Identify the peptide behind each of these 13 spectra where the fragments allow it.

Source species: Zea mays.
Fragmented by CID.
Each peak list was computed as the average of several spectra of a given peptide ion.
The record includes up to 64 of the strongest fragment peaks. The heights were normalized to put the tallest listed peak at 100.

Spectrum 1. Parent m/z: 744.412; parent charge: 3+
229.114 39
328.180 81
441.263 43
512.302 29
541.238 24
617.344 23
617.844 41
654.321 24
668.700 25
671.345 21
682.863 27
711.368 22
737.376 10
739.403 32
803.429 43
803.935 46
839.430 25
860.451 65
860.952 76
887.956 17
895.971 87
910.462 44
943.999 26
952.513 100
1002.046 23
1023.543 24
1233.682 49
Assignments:
952.513	y18 2+
895.971	y17 2+
328.180	b3
860.952	y16 2+ isotope
860.451	y16 2+
1233.682	y11
803.935	y15 2+ isotope
910.462	y8
803.429	y15 2+
441.263	b4
229.114	b2
739.403	y13 2+
512.302	b5
682.863	y12 2+
943.999	y18-NH3 2+
839.430	y7
1023.543	y9
1002.046	y19 2+
617.344	y11 2+
711.368	y6
737.376	b8-NH3
Possible peptides: {"DLVLANGALMPLLAQLNEHAK": "99%"}
PTMs: none
Residues the ladder does not order: D1-L2, G7-A8, P11-L12, L16-K21

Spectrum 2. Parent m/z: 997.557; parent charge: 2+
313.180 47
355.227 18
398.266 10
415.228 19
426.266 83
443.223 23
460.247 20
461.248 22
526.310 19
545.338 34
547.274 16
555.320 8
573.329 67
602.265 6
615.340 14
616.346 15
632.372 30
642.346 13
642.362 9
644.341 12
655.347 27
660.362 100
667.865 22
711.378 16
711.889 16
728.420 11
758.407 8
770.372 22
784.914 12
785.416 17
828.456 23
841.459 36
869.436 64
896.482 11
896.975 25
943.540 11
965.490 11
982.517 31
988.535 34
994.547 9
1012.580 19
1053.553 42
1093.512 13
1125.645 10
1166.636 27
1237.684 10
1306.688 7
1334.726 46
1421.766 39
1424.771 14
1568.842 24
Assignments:
660.362	b6
426.266	b4
573.329	b5
869.436	y7
313.180	b3
1334.726	y12
1053.553	y9
1421.766	y13
841.459	y15 2+
545.338	a5
988.535	parent-H2O 2+
982.517	y8
632.372	a6
655.347	y5
1166.636	y10
896.975	y16-NH3 2+
1568.842	y14
828.456	b8
667.865	y12 2+
770.372	y6
1012.580	b10
526.310	y4
355.227	internal LQL
785.416	y14 2+ isotope
711.889	y13 2+ isotope
711.378	y13 2+
784.914	y14 2+
896.482	y16-H2O 2+
965.490	y8-NH3
1125.645	b11
398.266	a4
1237.684	y11
642.362	b6-H2O
994.547	b10-H2O
555.320	b5-H2O
Possible peptides: {"ALQLFSPALAIVDEHLTR": "99%"}
PTMs: none
Residues the ladder does not order: A1-Q3, H15-R18

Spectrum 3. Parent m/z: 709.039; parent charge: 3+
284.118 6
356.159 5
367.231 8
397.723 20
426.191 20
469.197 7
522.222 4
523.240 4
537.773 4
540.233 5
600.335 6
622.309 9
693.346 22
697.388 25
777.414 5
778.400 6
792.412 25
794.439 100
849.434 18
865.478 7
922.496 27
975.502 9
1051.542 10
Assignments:
794.439	y7
922.496	y9
792.412	b9
697.388	y6
693.346	b8
426.191	b5
397.723	y7 2+
849.434	b10
1051.542	y10
622.309	b7
367.231	internal PVAV
865.478	y8
284.118	b3
600.335	y5
777.414	y7-NH3
523.240	b6
Possible peptides: {"DPAAAPVAVGPGAEGAPPSQLPR": "99%"}
PTMs: none
Residues the ladder does not order: D1-A3, P11-A13, S19-R23

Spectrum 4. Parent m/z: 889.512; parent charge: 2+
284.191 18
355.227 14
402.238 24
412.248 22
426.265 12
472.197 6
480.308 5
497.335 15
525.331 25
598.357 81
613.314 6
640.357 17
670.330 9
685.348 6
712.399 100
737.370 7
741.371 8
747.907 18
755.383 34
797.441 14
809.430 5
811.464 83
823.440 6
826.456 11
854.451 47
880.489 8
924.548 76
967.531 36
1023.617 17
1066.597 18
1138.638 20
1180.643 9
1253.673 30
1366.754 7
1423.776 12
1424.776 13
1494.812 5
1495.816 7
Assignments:
712.399	y7
811.464	y8
598.357	y6
924.548	y9
854.451	b9
967.531	b10
755.383	b8
1253.673	y12
525.331	b6
402.238	y4
412.248	b5
1138.638	y11
747.907	y15 2+
284.191	b3
1066.597	b11
640.357	b7
1023.617	y10
497.335	a6
355.227	b4
797.441	y16 2+
1424.776	y14 isotope
426.265	internal VIVN
1423.776	y14
826.456	a9
1180.643	b12
880.489	parent-H2O 2+
1366.754	y13
1495.816	y15 isotope
737.370	b8-H2O
1494.812	y15
Possible peptides: {"ALVAGLDDVIVNPVGLGR": "99%"}
PTMs: none
Residues the ladder does not order: A1-L2, P13-V14, G15-R18

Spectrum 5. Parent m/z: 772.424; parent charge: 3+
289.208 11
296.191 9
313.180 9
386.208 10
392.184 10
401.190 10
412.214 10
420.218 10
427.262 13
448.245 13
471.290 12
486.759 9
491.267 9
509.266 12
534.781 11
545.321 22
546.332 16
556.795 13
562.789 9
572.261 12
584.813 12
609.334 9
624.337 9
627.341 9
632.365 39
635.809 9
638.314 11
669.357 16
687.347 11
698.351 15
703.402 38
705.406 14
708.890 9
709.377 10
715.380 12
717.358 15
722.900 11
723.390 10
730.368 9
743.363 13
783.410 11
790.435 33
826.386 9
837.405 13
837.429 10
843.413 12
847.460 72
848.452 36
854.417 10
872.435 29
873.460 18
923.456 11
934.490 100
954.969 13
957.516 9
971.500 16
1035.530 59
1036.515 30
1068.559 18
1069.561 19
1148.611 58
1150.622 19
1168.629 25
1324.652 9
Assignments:
934.490	y10
847.460	y9
1035.530	y11
1148.611	y12
632.365	y6
703.402	y7
848.452	y9 isotope
790.435	y8
872.435	b10
1069.561	b12 isotope
1068.559	b12
471.290	y4-NH3
509.266	y11-H2O 2+
854.417	b10-H2O
627.341	b7
296.191	internal PVV
609.334	b7-H2O
624.337	y13 2+
Possible peptides: {"AALVASNSGTPVVITSGSASGSIIR": "90%"}
PTMs: none
Residues the ladder does not order: A1-N7, S8-T10, P11-V12, S20-R25

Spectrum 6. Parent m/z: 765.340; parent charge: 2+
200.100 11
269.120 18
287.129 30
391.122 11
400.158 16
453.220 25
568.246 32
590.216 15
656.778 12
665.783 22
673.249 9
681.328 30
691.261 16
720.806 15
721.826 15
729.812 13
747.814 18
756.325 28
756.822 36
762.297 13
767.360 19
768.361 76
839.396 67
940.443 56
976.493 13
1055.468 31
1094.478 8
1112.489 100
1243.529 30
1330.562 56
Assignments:
1112.489	y10
768.361	y6
839.396	y7
940.443	y8
1330.562	y12
756.822	parent-NH3 2+
568.246	y4
1055.468	y9
681.328	y5
287.129	b3
1243.529	y11
756.325	parent-H2O 2+
453.220	y3
665.783	y12 2+
269.120	b3-H2O
691.261	b7
400.158	b4-H2O
590.216	b6
720.806	y13-H2O 2+
729.812	y13 2+
762.297	b8
656.778	y12-H2O 2+
200.100	b2
391.122	internal SMGD
673.249	b7-H2O
1094.478	y10-H2O
Possible peptides: {"AQSMGDTASLDFMR": "99%"}
PTMs: none
Residues the ladder does not order: F12-R14

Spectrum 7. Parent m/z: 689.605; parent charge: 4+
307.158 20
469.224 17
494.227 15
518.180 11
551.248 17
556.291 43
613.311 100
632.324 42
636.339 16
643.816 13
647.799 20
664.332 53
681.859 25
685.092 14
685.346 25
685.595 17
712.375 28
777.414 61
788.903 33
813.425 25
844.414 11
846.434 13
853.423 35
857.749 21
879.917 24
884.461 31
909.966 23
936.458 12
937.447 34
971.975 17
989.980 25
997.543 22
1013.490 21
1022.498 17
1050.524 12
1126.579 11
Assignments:
613.311	y5
777.414	b8
664.332	b7
556.291	y4
632.324	y11 2+
853.423	y15 2+
937.447	b9
788.903	y14 2+
884.461	y8
712.375	y6
681.859	y12 2+
813.425	y7
685.346	parent-H2O 4+ isotope
989.980	y17 2+
879.917	b16 2+
909.966	y16 2+
997.543	y9
1013.490	b19-H2O 2+
857.749	y23 3+
647.799	b12 2+
307.158	y5 2+
971.975	b18 2+
551.248	b6
1022.498	b19 2+
469.224	b9 2+
685.595	parent-H2O 4+ 2nd isotope
636.339	a7
494.227	b5
685.092	parent-H2O 4+
936.458	b17 2+
1050.524	b10
518.180	internal C(+57.02)LED
844.414	y15-H2O 2+
1126.579	y10
Possible peptides: {"ALGDHGIIC(+57.02)LEDVVHEIATVGPHFR": "99%"}
PTMs: carbamidomethylation on C9
Residues the ladder does not order: A1-L2, G3-H5, P22-R25

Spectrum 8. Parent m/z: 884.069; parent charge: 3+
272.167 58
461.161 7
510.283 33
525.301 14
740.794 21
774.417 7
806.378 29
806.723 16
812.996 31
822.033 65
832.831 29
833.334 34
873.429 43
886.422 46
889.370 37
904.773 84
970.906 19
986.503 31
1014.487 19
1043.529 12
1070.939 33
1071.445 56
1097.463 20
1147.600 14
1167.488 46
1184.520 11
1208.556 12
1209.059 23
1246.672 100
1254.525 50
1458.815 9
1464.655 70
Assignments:
822.033	y22 3+
272.167	y2
1071.445	y19 2+ isotope
873.429	b8
889.370	y16 2+
833.334	y15 2+ isotope
510.283	b5
1070.939	y19 2+
986.503	b9
832.831	y15 2+
970.906	y17 2+
1043.529	b10
Possible peptides: {"DAPIIAEYLGGAVN(+0.98)C(+57.02)DAYHMTDPR": "90%"}
PTMs: deamidation on N14 and carbamidomethylation on C15
Residues the ladder does not order: D1-A2, P3-I5, A6-E7, G11-D22, P23-R24

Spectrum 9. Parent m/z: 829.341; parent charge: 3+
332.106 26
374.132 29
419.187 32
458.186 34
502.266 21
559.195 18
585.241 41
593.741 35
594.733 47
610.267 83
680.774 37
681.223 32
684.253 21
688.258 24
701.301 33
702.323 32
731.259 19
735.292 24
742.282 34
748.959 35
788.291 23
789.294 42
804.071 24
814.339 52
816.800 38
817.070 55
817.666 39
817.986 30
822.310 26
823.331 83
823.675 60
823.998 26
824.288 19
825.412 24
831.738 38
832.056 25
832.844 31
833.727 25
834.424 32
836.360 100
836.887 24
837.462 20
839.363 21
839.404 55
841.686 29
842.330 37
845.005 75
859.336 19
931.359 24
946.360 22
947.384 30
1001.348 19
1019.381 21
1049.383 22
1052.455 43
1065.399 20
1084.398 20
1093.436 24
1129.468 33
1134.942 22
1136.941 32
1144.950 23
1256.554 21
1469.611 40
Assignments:
836.360	y7
823.331	parent-H2O 3+
610.267	y5
823.675	parent-NH3 3+
814.339	y15 2+
1052.455	y9
1469.611	y13
842.330	b8-NH3
458.186	b4
701.301	b6
947.384	y8-H2O
823.998	parent-NH3 3+ isotope
332.106	internal DSE
735.292	y13 2+
788.291	b7
946.360	b9
1134.942	y21-H2O 2+
684.253	b6-NH3
859.336	b8
Possible peptides: {"AQEEDQSASANTSDSEPEPHDEL": "90%"}
PTMs: none
Residues the ladder does not order: A1-E4, D5-Q6, N11-D14, S15-E16, P17-E18, P19-L23

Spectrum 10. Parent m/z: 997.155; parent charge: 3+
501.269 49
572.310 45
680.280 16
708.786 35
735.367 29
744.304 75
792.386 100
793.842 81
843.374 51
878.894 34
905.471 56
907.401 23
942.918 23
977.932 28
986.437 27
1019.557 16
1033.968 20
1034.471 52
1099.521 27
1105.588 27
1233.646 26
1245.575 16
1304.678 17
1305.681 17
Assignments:
792.386	y8
793.842	b17 2+
744.304	b16 2+
905.471	y9
843.374	b18 2+
501.269	y5
572.310	y6
708.786	b15 2+
878.894	b19 2+
735.367	y7
986.437	b22 2+
1099.521	b24 2+
1105.588	y11
1233.646	y13
907.401	b20 2+
942.918	b21 2+
1033.968	b23-H2O 2+
1305.681	y14 isotope
1304.678	y14
680.280	b14 2+
Possible peptides: {"DHDGHGTHTASTAAGAVVAGASLLGYAPGTAR": "90%"}
PTMs: none
Residues the ladder does not order: D1-A14, P28-R32

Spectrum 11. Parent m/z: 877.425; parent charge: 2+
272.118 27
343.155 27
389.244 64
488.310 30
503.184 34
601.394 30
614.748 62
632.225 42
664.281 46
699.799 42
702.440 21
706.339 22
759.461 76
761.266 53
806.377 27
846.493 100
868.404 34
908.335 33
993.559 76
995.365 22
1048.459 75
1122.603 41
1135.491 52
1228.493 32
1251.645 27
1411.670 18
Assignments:
846.493	y8
993.559	y9
759.461	y7
389.244	y3
761.266	b7
632.225	b6
1122.603	y10
503.184	b5
868.404	parent-H2O 2+
908.335	b8
601.394	y5
488.310	y4
343.155	b4
1251.645	y11
272.118	b3
806.377	y14 2+
995.365	b9
706.339	y12 2+
702.440	y6
1411.670	y12
Possible peptides: {"AAEAC(+57.02)EEFSGTLVTLR": "99%"}
PTMs: carbamidomethylation on C5
Residues the ladder does not order: T14-R16

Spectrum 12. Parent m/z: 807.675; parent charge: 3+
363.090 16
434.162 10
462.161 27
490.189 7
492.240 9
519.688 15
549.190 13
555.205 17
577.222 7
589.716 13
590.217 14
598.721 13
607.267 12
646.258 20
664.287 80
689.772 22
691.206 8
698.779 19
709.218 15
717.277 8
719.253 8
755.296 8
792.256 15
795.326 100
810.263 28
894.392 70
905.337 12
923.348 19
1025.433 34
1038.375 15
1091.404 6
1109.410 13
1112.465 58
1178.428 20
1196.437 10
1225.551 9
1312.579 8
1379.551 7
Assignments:
795.326	y7
664.287	y6
894.392	y8
1112.465	y10
1025.433	y9
810.263	b7
462.161	b4
1178.428	b11-H2O
923.348	b8
363.090	b3
792.256	b7-H2O
709.218	b6
1038.375	b9
549.190	b5
1109.410	b10
607.267	y5
905.337	b8-H2O
434.162	a4
1196.437	b11
492.240	y4
1225.551	y11
691.206	b6-H2O
1312.579	y12
490.189	internal C(+57.02)TID
1091.404	b10-H2O
Possible peptides: {"C(+57.02)SDVSC(+57.02)TIDASLSMVMGDDMVK": "99%"}
PTMs: carbamidomethylation on C1 and carbamidomethylation on C6
Residues the ladder does not order: C1-D3, D19-K22

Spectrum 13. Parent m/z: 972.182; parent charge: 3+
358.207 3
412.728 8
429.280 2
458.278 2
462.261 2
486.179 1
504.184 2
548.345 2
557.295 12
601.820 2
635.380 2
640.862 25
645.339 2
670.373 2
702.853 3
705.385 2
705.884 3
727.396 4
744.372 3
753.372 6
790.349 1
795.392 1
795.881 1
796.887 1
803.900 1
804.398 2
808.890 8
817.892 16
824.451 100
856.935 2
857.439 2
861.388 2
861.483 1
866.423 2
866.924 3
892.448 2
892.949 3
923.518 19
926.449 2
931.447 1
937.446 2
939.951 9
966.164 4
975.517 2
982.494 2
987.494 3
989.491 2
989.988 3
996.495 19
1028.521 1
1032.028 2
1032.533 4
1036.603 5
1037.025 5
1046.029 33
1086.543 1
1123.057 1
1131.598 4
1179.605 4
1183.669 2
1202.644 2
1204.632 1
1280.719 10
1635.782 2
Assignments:
824.451	y8
1046.029	b20 2+
640.862	y12 2+
923.518	y9
996.495	b19 2+
817.892	b16 2+
557.295	y5
1280.719	y12
939.951	b18 2+
412.728	y8 2+
808.890	b16-H2O 2+
753.372	b15 2+
1037.025	b20-H2O 2+
1036.603	y10
1131.598	b11
966.164	parent-H2O 3+
727.396	y7
1032.533	b10
1179.605	b23 2+
702.853	b14 2+
705.884	y13 2+ isotope
866.924	b17 2+ isotope
892.949	y17 2+ isotope
744.372	b15-H2O 2+
987.494	b19-H2O 2+
358.207	internal PFL
705.385	y13 2+
1202.644	b12
857.439	y16 2+ isotope
975.517	b9
670.373	y6
866.423	b17 2+
645.339	b13 2+
1183.669	y11
856.935	y16 2+
601.820	b12 2+
635.380	b6
892.448	y17 2+
548.345	b5
462.261	y9 2+
931.447	b18-NH3 2+
1123.057	b22 2+
Possible peptides: {"ALLLHSPQN(+0.98)GVASDTEPFLVPGLPDAVR": "80%", "ALLLHSPQ(+0.98)NGVASDTEPFLVPGLPDAVR": "20%"}
Too few site-determining ions to place the modification firmly.